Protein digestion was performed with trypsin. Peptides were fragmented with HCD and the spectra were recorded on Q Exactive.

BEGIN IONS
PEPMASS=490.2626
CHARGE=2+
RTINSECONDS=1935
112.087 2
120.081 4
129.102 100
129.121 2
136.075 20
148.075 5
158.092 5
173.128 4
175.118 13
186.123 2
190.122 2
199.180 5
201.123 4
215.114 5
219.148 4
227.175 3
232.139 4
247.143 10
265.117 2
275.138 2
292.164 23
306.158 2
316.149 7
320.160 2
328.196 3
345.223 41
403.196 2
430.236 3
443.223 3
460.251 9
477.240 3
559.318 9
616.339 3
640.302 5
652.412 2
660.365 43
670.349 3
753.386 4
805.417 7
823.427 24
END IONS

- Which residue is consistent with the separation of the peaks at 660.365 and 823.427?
  The observed gap, 163.062, agrees with the residue mass of tyrosine (Y), 163.063.

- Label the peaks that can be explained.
  175.118 (y1), 232.139 (y2), 345.223 (y3), 460.251 (y4), 559.318 (y5), 660.365 (y6), 823.427 (y7), 320.160 (b2), 158.092 (y1-NH3), 215.114 (y2-NH3), 328.196 (y3-NH3), 443.223 (y4-NH3), 403.196 (b3-H2O), 129.102 (a1), 292.164 (a2), 173.128 (int TV-CO), 201.123 (int TV), 265.117 (int YT), 316.149 (int TVD), 112.087 (imm. R-NH3), 136.075 (imm. Y)

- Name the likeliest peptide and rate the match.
  (cam)-VYTVDLGR
P(correct): 90%

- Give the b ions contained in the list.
  b2.

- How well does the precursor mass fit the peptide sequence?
  The error is -2.9 ppm, given a calculated m/z of 490.2640.